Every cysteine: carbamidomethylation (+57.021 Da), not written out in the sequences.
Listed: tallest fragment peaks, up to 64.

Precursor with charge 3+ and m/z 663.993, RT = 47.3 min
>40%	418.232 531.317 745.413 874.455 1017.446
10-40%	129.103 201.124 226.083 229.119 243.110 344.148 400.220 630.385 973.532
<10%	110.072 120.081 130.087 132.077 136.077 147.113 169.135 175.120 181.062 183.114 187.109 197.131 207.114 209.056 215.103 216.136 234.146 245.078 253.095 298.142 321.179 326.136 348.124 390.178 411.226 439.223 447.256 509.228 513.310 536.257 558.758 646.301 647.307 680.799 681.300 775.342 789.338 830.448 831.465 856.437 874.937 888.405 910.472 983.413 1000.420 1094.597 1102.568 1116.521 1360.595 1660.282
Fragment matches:
| m/z | ion |
|---|---|
| 147.113 | y1 +K |
| 234.146 | y2 +S |
| 321.179 | y3 +S |
| 418.232 | y4 +P |
| 531.317 | y5 +L |
| 630.385 | y6 +V |
| 745.413 | y7 +D |
| 874.455 | y8 +E |
| 973.532 | y9 +V |
| 1102.568 | y10 +E |
| 243.110 | b2 +NQ |
| 390.178 | b3 +F |
| 789.338 | b6 +FHD |
| 888.405 | b7 +V |
| 1017.446 | b8 +E |
| 509.228 | b8^2 |
| 1116.521 | b9 +V |
| 558.758 | b9^2 |
| 1360.595 | b11 +ED |
| 680.799 | b11^2 |
| 129.103 | y1-18 |
| 130.087 | y1-17 |
| 216.136 | y2-18 |
| 400.220 | y4-18 |
| 513.310 | y5-18 |
| 856.437 | y8-18 |
| 226.083 | b2-17 |
| 1000.420 | b8-17 |
| 187.109 | int. DV-28 |
| 201.124 | int. VE-28 |
| 215.103 | int. DV |
| 229.119 | int. VE |
| 245.078 | int. ED |
| 253.095 | int. HD |
| 326.136 | int. DVE-18 |
| 344.148 | int. DVE |
| 110.072 | immonium H |
| 120.081 | immonium F |
Potential peptides:
- NQFFHDVEVEDVLPSSK [high, 99%]
Modified residues: none
Molecular formula: C89H132N22O30
Cleavages seen: 13 of 16
Source protein: Nuclear factor of activated T-cells, cytoplasmic 1 (NFATC1, O95644)
Species: Homo sapiens
Stretches of unproven order: N1-Q2, F4-D6

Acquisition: Organism of origin: Homo sapiens. Fragmented by HCD.